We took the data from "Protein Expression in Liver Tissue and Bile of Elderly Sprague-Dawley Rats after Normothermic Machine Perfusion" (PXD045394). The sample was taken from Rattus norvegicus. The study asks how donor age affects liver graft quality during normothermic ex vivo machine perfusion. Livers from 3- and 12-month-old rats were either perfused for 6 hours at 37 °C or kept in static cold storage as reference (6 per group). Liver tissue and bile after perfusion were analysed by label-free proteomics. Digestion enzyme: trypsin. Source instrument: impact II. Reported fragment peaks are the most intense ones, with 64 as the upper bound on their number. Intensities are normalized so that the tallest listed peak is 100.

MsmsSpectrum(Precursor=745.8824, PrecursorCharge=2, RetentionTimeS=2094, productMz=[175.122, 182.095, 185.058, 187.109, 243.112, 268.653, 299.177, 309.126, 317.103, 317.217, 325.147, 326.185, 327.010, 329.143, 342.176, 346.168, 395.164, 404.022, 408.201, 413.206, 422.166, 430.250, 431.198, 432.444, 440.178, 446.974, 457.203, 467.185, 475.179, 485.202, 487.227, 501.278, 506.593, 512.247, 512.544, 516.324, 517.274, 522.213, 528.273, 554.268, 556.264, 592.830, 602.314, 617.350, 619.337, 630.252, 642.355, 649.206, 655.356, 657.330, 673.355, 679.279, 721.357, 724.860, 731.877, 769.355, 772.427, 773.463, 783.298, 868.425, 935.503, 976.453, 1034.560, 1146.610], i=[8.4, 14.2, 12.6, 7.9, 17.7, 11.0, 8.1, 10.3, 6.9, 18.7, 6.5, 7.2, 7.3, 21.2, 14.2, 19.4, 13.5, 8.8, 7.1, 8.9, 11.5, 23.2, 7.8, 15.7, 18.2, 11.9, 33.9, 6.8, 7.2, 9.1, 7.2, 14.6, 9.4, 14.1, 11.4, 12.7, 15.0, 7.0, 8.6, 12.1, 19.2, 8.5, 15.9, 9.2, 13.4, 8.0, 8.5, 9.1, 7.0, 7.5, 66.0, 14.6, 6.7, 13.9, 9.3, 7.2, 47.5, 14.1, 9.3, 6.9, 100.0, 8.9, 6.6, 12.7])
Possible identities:
- VDNQVYVATASPAR (confidence 0.99)
Modified residues: none
Elemental formula: C64H103N19O22
Calculated monoisotopic mass: 1489.7525 Da
Error: -1.5 ppm
Matched intensity: 43%
Bonds covered: 8 of 13
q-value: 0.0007
Source protein: Omega-amidase NIT2 (Nit2, Q497B0)
Residues the ladder does not order: V1-N3, A10-A13
What each peak is:
175.122	y1
187.109	a2
326.185	y3-NH3
329.143	b3
342.176	NQV internal
440.178	b4-NH3
457.203	b4
501.278	y5
528.273	a5
556.264	b5
602.314	y6
655.356	y7-H2O
673.355	y7
772.427	y8
935.503	y9
1034.560	y10